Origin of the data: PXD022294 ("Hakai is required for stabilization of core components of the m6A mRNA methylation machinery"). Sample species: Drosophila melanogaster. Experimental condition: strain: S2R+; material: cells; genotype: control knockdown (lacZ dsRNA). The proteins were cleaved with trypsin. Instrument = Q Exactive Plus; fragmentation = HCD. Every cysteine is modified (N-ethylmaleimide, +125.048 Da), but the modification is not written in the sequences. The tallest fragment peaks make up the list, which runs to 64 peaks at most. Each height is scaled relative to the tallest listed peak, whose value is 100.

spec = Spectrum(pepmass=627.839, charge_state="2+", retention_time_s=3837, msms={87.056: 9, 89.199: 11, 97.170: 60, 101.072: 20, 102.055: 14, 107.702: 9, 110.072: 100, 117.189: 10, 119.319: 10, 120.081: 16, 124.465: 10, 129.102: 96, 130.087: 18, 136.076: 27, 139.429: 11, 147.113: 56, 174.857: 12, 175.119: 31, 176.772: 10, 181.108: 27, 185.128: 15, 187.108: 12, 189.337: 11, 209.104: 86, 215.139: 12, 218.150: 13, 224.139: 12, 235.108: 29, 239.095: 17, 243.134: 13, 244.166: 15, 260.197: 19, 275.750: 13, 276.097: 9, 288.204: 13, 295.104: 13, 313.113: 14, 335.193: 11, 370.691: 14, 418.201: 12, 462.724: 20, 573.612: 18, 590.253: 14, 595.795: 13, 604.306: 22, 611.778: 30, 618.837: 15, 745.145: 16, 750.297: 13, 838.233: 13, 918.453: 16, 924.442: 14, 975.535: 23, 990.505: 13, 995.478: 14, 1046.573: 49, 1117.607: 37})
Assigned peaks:
ion	m/z
imm E	102.06
imm H	110.07
y1-H2O	129.10
y1-NH3	130.09
y1	147.11
a2	181.11
b2	209.10
y2	260.20
b8-H2O^2+	418.20
b9^2+	462.72
precursor-H2O^2+	618.84
b9	924.44
y9	975.54
b10	995.48
y10	1046.57
y11	1117.61
Putative peptide: HAATIETEAALK
Est. probability: 99%
Chemical formula: C54H91N15O19
Share of listed intensity explained: 48%
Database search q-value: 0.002
Source protein: Protein brunelleschi (brun, Q9VIL0)
Order not shown by the fragments: T4-A9